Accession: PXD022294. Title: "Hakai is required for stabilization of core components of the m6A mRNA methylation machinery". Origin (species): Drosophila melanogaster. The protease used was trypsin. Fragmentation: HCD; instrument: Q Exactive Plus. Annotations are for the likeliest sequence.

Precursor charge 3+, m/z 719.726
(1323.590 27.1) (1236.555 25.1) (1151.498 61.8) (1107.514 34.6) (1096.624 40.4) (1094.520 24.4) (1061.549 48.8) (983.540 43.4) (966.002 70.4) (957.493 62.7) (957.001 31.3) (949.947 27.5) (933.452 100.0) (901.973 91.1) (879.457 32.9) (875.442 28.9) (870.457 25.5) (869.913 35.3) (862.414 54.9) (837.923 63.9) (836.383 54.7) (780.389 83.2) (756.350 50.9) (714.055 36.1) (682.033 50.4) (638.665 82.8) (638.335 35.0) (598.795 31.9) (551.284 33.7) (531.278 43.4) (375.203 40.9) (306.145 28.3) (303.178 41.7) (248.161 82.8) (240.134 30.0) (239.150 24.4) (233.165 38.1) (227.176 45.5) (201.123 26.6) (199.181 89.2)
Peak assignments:
248.161	y2
862.414	y7
933.452	y8
1061.549	y9
531.278	y9^2+
837.923	y14^2+
901.973	y15^2+
966.002	y16^2+
682.033	y17^3+
227.176	b2
870.457	b7
983.540	b8
1096.624	b9
957.001	y16-H2O^2+
957.493	y16-NH3^2+
233.165	b4-H2O^2+
199.181	a2
714.055	p-NH3^3+
Putative IDs:
1. LLQKEEELLKANEELETK [99%]
Modifications: none | Molecular formula: C94H161N23O34 | Cleavages seen: 10 of 17 | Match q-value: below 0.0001